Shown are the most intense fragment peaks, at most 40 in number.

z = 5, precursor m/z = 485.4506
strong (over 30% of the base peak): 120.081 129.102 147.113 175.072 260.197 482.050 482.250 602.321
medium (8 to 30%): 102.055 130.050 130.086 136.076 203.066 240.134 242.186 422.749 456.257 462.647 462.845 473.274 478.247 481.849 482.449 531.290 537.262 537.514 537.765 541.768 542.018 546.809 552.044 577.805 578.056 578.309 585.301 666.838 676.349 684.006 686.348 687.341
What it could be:
1. DSEKEKDLKEEFTEALRDLK (confidence 0.90)
Calculated monoisotopic mass: 2422.2227 Da
Intensity explained: 67%
Bond coverage: 7 of 19
Protein: Tripeptidyl-peptidase 2 (TPP2, P29144)
Position in protein: 1010-1029
Precursor neutral mass: 2422.217 Da
Assigned peaks: 102.06 = imm E | 120.08 = imm F | 129.10 = y1-H2O | 130.09 = y1-NH3 | 147.11 = y1 | 175.07 = a2 | 203.07 = b2 | 242.19 = y2-H2O | 260.20 = y2 | 422.75 = y7^2+ | 456.26 = internal ALRD | 473.27 = y8^2+ | 481.85 = precursor-H2O^5+ | 482.05 = precursor-NH3^5+ | 482.25 = precursor-NH3^5+ isotope | 482.45 = precursor-NH3^5+ 2nd isotope | 531.29 = y13^3+ | 546.81 = y9^2+ | 602.32 = y10-H2O^2+ | 666.84 = y11-H2O^2+

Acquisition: Sample source (organism): Homo sapiens. Sample details: extract: whole proteome; method: triplex SILAC (light/medium/heavy), basic reversed-phase fractionation, Q Exactive; silac mix: light DMSO, medium lenalidomide 1 uM, heavy lenalidomide 10 uM; fraction: 01. Protease: trypsin. Fragmentation was carried out by HCD.